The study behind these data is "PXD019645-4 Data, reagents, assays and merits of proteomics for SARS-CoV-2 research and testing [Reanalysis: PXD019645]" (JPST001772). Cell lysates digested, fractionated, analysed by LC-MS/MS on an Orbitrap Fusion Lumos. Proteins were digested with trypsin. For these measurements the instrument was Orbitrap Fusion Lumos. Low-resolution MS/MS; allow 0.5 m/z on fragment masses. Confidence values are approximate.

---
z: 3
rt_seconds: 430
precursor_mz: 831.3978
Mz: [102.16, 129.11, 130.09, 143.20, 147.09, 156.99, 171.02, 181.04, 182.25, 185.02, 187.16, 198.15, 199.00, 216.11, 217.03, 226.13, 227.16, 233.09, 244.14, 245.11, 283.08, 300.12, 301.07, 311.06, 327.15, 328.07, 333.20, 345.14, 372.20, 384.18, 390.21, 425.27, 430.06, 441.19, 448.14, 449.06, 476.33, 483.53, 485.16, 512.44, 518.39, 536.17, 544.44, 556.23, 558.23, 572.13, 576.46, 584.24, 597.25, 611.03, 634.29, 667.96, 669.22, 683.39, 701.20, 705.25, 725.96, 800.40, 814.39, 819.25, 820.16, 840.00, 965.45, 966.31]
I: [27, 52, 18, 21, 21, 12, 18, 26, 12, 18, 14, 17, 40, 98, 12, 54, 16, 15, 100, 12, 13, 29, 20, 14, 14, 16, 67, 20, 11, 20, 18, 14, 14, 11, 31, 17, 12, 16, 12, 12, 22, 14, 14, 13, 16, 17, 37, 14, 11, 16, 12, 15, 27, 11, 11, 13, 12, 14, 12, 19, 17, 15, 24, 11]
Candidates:
* NETGGGEGIEVLKNEPYEKDGEK (0.90)
Chemical formula: C105H166N28O42
Matched intensity: 43%
Bonds covered: 8 of 22
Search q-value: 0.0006
Neutral mass: 2491.172 Da
Annotation:
129.11,y1-H2O
147.09,y1
216.11,a2
226.13,b2-H2O
244.14,b2
327.15,b3-H2O
328.07,b3-NH3
333.20,y3
345.14,b3
384.18,b4-H2O
441.19,b5-H2O
448.14,y4
576.46,y5
705.25,y6
965.45,y8
966.31,y8 isotope